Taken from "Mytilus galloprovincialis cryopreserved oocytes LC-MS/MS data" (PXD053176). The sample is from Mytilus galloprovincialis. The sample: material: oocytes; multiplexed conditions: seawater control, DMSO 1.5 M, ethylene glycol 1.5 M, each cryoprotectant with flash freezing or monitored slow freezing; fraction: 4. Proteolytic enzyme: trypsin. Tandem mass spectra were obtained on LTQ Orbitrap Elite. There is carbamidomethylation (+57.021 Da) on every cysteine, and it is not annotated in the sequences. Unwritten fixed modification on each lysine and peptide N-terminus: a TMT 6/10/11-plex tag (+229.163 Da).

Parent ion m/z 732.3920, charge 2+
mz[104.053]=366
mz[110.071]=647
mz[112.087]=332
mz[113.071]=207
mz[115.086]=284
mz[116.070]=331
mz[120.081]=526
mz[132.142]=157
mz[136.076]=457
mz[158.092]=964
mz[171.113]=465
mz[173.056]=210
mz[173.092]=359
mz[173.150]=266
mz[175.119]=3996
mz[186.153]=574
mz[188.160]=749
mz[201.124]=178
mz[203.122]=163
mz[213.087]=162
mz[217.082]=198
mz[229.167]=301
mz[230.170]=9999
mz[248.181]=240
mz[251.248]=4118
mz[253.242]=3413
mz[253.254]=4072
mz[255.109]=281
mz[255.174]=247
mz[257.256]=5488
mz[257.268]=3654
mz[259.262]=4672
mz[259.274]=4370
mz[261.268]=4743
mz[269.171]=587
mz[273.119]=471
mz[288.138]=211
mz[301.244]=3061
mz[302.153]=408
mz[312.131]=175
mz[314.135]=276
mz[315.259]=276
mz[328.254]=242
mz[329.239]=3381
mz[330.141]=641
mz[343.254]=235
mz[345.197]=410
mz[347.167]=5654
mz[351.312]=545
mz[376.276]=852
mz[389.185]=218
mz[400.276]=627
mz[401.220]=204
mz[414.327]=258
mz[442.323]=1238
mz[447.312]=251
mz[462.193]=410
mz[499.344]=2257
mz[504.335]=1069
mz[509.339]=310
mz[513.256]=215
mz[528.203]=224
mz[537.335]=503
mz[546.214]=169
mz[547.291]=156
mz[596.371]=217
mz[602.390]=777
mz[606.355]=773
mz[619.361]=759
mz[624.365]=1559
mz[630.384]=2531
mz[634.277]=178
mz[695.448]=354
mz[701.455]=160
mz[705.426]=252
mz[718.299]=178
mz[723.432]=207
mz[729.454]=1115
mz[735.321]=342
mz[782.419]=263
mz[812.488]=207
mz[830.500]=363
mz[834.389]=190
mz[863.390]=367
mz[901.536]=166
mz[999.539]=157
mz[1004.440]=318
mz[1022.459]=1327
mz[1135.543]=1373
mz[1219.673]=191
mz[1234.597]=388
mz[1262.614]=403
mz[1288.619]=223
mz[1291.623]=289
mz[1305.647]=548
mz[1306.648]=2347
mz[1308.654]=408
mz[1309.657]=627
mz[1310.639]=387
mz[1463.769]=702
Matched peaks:
175.119 → y1
347.167 → y3
462.193 → y4
634.277 → y6
735.321 → y7
834.389 → y8
1022.459 → y10
1135.543 → y11
329.239 → b1
442.323 → b2
499.344 → b3
630.384 → b4
729.454 → b5
830.500 → b6
901.536 → b7
158.092 → y1-NH3
273.119 → y2-NH3
330.141 → y3-NH3
546.214 → y5-NH3
718.299 → y7-NH3
1004.440 → y10-H2O
812.488 → b6-H2O
301.244 → a1
414.327 → a2
602.390 → a4
701.455 → a5
1463.769 → parent
288.138 → int GMV
302.153 → int IGM
389.185 → int GMVT
401.220 → int IGMV
104.053 → immonium M
112.087 → immonium R-NH3
230.170 → tag ion
Assignment: VIGMVTATDGDR (prob. 99%)
Modifications: only the fixed ones; Elemental formula: C58[13C]4H107N16[15N]O21S; Theoretical neutral mass: 1462.7653 Da; Explained intensity: 43%; Cleavages seen: 10 of 11; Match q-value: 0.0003; Source protein: Cadherin domain-containing protein (MGAL_10B071601, A0A8B6GW69); Location: 1171-1182; Precursor neutral mass: 1462.769 Da